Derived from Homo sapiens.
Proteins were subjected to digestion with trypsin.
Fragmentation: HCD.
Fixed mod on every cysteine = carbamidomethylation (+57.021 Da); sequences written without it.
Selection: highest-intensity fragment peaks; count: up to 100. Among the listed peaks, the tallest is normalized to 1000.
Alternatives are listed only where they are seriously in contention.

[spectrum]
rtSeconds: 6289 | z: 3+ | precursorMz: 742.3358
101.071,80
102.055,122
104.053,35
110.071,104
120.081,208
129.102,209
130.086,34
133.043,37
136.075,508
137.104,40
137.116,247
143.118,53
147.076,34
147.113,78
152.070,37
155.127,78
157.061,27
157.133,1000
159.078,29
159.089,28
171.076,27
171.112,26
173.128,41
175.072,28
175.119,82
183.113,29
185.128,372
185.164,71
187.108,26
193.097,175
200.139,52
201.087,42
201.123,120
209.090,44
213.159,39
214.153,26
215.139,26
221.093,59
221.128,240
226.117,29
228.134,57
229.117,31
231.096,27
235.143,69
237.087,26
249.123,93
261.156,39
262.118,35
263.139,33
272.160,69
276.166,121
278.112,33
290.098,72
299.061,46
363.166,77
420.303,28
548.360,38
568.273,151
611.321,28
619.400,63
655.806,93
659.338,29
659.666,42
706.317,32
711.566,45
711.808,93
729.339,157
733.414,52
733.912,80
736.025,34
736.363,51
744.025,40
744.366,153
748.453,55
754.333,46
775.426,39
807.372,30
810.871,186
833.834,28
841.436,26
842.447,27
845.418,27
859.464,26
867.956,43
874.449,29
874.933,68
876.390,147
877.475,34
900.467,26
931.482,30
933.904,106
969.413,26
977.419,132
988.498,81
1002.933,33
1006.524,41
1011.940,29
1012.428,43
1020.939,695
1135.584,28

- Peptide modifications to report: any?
  None to report.

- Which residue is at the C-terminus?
  That is arginine (R).

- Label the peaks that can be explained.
  a2 (157.133), y17^2 (1020.939), immonium Y (136.075), b2 (185.128), immonium F (120.081), y13^2 (810.871), y12^2 (729.339), y4 (568.273), y14^2 (876.390), y16^2 (977.419), immonium E (102.055), y2 (276.166), int IS (201.123), y15^2 (933.904), y11^2 (655.806), y1 (175.119), immonium Q (101.071), int SSD (290.098), b3 (272.160), y6 (754.333), y17-NH3^2 (1012.428), int IS-CO (173.128), immonium M (104.053), int SS-CO (147.076), y17-H2O^2 (1011.940), int IS-H2O (183.113), int SS (175.072), int SS-H2O (157.061), int ET (231.096)

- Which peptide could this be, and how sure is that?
  1. AISSDMYFGRQSQADYETR (firm)

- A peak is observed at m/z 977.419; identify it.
  The m/z 977.419 peak is y16^2, meaning the last 16 residues (SDMYFGRQSQADYETR), charge 2+.